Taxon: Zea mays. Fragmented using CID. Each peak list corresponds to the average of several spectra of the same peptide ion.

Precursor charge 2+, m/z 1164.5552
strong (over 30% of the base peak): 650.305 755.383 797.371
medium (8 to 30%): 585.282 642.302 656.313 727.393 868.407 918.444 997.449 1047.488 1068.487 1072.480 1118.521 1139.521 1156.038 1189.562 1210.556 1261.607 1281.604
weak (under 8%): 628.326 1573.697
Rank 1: ALLGDDAVYEAAAAEAFPEYNK
ID confidence: 99%
Other candidates: none close
Monoisotopic mass: 2327.0958 Da; Explained intensity: 93%; Backbone bonds with an ion: 13 of 21
Fragment assignments:
ion	m/z
b6	585.282
a7	628.326
y5	650.305
b7	656.313
a8	727.393
b8	755.383
y6	797.371
y7	868.407
b9	918.444
y8	997.449
b10	1047.488
y9	1068.487
y20(2+)	1072.480
b11	1118.521
y10	1139.521
b12	1189.562
y11	1210.556
y12	1281.604
y14	1573.697